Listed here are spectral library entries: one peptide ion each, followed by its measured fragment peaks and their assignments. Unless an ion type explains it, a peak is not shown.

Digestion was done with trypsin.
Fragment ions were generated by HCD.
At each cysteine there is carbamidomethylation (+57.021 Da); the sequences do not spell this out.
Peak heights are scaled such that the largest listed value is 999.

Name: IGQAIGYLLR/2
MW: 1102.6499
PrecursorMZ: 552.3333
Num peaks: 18
143.118 46 a_2
158.092 62 y_1-NH3
171.113 73 b_2
175.119 436 y_1
185.129 49 AI internal
186.087 207 GQ internal
242.151 66 AIG internal
257.124 114 GQA internal
271.177 74 a_3
299.172 249 b_3
334.176 59 IGY internal
370.210 92 b_4
564.351 98 y_4
621.371 999 y_5
734.455 622 y_6
805.491 631 y_7
973.546 98 y_9-NH3
990.581 514 y_9
Match confidence: 0.99

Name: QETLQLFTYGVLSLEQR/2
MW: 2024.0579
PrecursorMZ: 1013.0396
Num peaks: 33
175.119 201 y_1
230.113 71 a_2
240.098 141 b_2-H2O
242.150 64 LQ internal
258.108 267 b_2
303.178 180 y_2
341.146 239 b_3-H2O
342.128 140 b_3-NH3
343.198 70 TLQ internal
359.156 140 b_3
432.220 67 y_3
454.230 194 b_4-H2O
455.218 229 b_4-NH3
472.242 142 b_4
545.313 150 y_4
582.292 90 b_5-H2O
583.278 213 b_5-NH3
600.300 75 b_5
632.339 282 y_5
696.359 156 b_6-NH3
713.392 67 b_6
745.429 315 y_6
901.511 598 y_8
1004.019 153 precursor-H2O^2
1004.535 248 precursor-NH3^2
1064.572 414 y_9
1165.617 700 y_10
1312.687 999 y_11
1425.778 562 y_12
1536.809 174 y_13-NH3
1553.835 389 y_13
1666.902 70 y_14
1667.916 79 y_14 M+1
Match confidence: 0.99